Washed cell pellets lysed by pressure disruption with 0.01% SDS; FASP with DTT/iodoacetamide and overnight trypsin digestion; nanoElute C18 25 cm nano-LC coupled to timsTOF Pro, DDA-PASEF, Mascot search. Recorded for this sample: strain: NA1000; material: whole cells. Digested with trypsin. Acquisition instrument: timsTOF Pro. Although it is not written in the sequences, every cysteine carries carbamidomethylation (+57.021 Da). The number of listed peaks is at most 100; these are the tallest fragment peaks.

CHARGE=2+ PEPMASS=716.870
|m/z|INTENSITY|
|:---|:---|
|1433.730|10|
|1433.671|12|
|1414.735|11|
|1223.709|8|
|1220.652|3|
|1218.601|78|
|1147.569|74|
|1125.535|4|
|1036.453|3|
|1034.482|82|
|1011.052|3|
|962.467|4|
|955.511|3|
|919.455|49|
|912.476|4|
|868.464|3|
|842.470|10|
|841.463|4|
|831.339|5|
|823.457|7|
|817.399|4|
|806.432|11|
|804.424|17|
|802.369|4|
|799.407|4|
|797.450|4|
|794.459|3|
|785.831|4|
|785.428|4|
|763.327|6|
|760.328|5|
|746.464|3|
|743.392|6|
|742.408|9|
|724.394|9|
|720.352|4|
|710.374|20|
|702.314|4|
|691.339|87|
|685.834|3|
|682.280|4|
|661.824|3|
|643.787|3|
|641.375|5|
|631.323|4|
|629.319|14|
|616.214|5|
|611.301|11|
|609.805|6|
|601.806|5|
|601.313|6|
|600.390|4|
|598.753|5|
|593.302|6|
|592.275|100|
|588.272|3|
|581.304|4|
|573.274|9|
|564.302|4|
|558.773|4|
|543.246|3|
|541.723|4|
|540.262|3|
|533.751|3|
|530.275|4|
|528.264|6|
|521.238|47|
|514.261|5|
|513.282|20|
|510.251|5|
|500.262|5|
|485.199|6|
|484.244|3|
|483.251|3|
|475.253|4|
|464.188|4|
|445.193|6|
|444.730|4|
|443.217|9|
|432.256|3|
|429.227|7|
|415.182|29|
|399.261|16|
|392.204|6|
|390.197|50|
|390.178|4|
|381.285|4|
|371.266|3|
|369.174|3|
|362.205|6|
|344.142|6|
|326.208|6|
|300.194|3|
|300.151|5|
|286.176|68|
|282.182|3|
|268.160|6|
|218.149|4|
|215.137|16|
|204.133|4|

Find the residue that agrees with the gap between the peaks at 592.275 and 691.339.
gap=99.064; residue=valine (V); residue mass=99.068

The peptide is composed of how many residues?
It contains 14 residues.

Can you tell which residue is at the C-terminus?
The residue is lysine (K).

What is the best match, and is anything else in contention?
TLALDDLVAMGEGK [99%]

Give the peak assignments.
204.133	y2
215.137	b2
286.176	b3
344.142	internal LDD
371.266	a4
390.197	y4
399.261	b4
415.182	internal ALDD
521.238	y5
592.275	y6
609.805	y12²⁺
611.301	b6-H2O
629.319	b6
691.339	y7
724.394	b7-H2O
742.408	b7
804.424	y8
823.457	b8-H2O
841.463	b8
919.455	y9
1034.482	y10
1147.569	y11
1218.601	y12

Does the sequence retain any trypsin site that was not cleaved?
No site was missed.

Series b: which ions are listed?
b2, b3, b4, b6, b7 and b8.

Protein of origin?
Nonspecific lipid-transfer protein (CCNA_02337, A0A0H3CBU0), residues 54 to 67.

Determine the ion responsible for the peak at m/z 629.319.
m/z 629.319 is labelled b6, which refers to the first 6 residues (TLALDD), charge 1+.